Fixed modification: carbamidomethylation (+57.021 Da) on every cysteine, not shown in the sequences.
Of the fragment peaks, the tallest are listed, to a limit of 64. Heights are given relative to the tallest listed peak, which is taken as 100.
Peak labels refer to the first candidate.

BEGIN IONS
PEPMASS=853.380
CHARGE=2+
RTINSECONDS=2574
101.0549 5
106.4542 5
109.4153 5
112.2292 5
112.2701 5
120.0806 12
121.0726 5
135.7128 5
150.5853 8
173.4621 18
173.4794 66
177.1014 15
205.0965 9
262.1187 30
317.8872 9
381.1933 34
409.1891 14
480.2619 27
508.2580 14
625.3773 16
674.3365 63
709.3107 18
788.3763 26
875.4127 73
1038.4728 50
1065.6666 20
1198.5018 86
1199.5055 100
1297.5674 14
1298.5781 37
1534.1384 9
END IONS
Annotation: 674.3365 [y6]; 788.3763 [y7 +N]; 875.4127 [y8 +S]; 1038.4728 [y9 +Y]; 1198.5018 [y10 +C]; 1297.5674 [y11 +V]; 205.0965 [b2 +GF]; 262.1187 [b3 +G]; 409.1891 [b4 +F]; 508.2580 [b5 +V]; 177.1014 [a2]; 381.1933 [a4]; 480.2619 [a5]; 120.0806 [Imm-F]; 1199.5055 [y10 M+1]
Proposed sequence: GFGFVCYSNPEEATK
Confidence: 99%
Calculated mass: 1704.7454 Da | Explained intensity: 71% | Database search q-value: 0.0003 | Taxon: Schizosaccharomyces japonicus | Residues whose order the peaks leave open: G1-F2, P10-K15

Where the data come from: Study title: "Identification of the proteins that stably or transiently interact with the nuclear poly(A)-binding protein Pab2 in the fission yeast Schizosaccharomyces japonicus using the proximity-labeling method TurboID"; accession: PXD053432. The sample was sourced from Schizosaccharomyces japonicus. Recorded for this sample: material: vegetative cells; genotype: Pab2-TurboID fusion; treatment: bait: Pab2-TurboID proximity labeling; extract: streptavidin enrichment of biotinylated proteins. The protein sample was treated with trypsin for digestion. Acquisition details: instrument Orbitrap Fusion, fragmentation HCD.